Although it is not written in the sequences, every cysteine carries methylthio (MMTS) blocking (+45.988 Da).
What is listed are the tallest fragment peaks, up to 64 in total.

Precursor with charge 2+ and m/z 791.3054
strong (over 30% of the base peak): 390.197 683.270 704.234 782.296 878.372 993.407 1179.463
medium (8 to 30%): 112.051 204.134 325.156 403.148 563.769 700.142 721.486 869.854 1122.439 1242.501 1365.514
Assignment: TDGEGEDPECLGEGK
Confidence in the match: 0.99
Elemental formula: C61H96N16O29S2; Backbone bonds with an ion: 7 of 14; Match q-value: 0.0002; Source protein: Immunity-related GTPase family Q protein (IRGQ, Q8WZA9); Protein's organism: Homo sapiens; Precursor neutral mass: 1580.596 Da; Order not shown by the fragments: T1-D2, G3-E4, P8-L11, G12-E13, G14-K15
Peaks accounted for:
- 204.134: y2
- 390.197: y4
- 403.148: b4
- 683.270: y13++
- 704.234: b7
- 782.296: p-H2O++
- 878.372: y8
- 993.407: y9
- 1122.439: y10
- 1179.463: y11
- 1365.514: y13

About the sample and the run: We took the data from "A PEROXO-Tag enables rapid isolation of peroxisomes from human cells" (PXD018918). Sample origin: Homo sapiens. Sample details: strain: HEK293T; material: whole-cell lysate; extract: none (whole-cell digest); pool: Control-PEROXO and HA-PEROXO cells combined, high pH fractionated. The enzyme used for digestion was trypsin. These spectra were measured on Q Exactive HF-X.